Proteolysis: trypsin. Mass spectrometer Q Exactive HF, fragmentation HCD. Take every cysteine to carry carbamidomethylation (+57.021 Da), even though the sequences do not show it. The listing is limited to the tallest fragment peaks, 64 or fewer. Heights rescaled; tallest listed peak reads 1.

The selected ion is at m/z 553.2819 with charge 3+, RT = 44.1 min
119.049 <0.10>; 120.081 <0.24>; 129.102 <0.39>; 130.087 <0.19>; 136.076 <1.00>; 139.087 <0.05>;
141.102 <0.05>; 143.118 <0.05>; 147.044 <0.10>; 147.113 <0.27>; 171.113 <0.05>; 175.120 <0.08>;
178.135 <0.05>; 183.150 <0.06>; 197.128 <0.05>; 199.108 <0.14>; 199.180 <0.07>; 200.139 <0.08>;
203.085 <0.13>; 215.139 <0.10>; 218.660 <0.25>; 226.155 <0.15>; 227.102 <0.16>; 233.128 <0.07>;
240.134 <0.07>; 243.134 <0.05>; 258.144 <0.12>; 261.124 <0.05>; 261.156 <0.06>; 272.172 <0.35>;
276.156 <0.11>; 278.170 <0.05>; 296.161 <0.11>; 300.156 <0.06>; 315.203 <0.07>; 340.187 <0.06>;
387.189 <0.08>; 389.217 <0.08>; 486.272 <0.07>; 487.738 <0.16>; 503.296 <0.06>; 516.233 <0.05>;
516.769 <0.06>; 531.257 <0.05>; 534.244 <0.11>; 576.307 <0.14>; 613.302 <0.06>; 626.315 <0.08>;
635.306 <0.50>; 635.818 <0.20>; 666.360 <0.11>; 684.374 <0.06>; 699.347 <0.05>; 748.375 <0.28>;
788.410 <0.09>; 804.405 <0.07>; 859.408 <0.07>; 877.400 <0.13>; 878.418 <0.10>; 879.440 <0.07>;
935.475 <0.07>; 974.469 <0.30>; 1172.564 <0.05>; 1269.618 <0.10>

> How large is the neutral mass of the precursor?
1656.824 Da, found by subtracting 1.00728 from the m/z and multiplying the difference by 3.

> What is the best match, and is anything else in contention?
  YPKPPTPELTEEEK - 99%

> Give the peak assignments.
129.102,y1-H2O
130.087,y1-NH3
136.076,immonium Y
147.113,y1
171.113,int(PT-CO)
197.128,int(LT-H2O)
199.108,int(PT)
215.139,int(LT)
226.155,int(PK)
227.102,int(PE)
233.128,a2
243.134,int(EL)
258.144,y2-H2O
261.124,b2
276.156,y2
296.161,int(PPT)
340.187,int(PEL)
387.189,y3-H2O
389.217,b3
486.272,b4
487.738,y8++
516.233,y4-H2O
534.244,y4
626.315,y11-H2O++
635.306,y11++
666.360,b6-H2O
684.374,b6
748.375,y6
859.408,y7-H2O
974.469,y8
1172.564,y10
1269.618,y11

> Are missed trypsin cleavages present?
The peptide contains none.

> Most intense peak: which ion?
Ion immonium Y is the peak at m/z 136.076: the immonium ion of tyrosine.

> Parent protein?
IP16008p (CG4898-RF, Q058U3), residues 292 to 305; number of other genes with the same peptide: 1.